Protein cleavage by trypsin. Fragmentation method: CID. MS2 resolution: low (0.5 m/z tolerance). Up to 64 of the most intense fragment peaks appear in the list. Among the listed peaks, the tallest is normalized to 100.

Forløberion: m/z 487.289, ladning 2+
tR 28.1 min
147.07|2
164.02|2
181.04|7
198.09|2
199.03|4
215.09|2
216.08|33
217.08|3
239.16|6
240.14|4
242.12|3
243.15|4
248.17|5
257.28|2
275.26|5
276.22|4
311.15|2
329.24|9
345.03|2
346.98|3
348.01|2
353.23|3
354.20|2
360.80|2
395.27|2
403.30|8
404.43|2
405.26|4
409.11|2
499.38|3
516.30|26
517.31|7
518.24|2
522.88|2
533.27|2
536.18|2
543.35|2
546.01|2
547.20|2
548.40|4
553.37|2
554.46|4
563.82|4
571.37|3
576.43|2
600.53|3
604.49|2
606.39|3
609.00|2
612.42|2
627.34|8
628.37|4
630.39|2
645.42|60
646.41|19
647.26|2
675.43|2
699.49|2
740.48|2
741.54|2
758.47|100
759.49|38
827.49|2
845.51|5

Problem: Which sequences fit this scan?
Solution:
1. SQIEIQKK: near certain

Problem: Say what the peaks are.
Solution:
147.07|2 [y1]
164.02|2 [unknown]
181.04|7 [unknown]
198.09|2 [b2-H2O]
199.03|4 [b2-NH3]
215.09|2 [unknown]
216.08|33 [b2]
217.08|3 [unknown]
239.16|6 [unknown]
240.14|4 [unknown]
242.12|3 [unknown]
243.15|4 [unknown]
248.17|5 [unknown]
257.28|2 [y2-H2O]
275.26|5 [y2]
276.22|4 [unknown]
311.15|2 [b3-H2O]
329.24|9 [b3]
345.03|2 [unknown]
346.98|3 [unknown]
348.01|2 [unknown]
353.23|3 [unknown]
354.20|2 [unknown]
360.80|2 [unknown]
395.27|2 [unknown]
403.30|8 [y3]
404.43|2 [y3 iso1]
405.26|4 [unknown]
409.11|2 [unknown]
499.38|3 [y4-NH3]
516.30|26 [y4]
517.31|7 [y4 iso1]
518.24|2 [unknown]
522.88|2 [unknown]
533.27|2 [unknown]
536.18|2 [unknown]
543.35|2 [unknown]
546.01|2 [unknown]
547.20|2 [unknown]
548.40|4 [unknown]
553.37|2 [unknown]
554.46|4 [unknown]
563.82|4 [unknown]
571.37|3 [b5]
576.43|2 [unknown]
600.53|3 [unknown]
604.49|2 [unknown]
606.39|3 [unknown]
609.00|2 [unknown]
612.42|2 [unknown]
627.34|8 [y5-H2O]
628.37|4 [unknown]
630.39|2 [unknown]
645.42|60 [y5]
646.41|19 [y5 iso1]
647.26|2 [unknown]
675.43|2 [unknown]
699.49|2 [unknown]
740.48|2 [y6-H2O]
741.54|2 [unknown]
758.47|100 [y6]
759.49|38 [y6 iso1]
827.49|2 [b7]
845.51|5 [unknown]

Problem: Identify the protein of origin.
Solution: Outer membrane protein (B9G79_11365, A0A1Z3N9G2, Bdellovibrio bacteriovorus), residues 103 to 110.

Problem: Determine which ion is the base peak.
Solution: Identity of m/z 758.47: y6 - the last 6 residues (IEIQKK), charge 1+.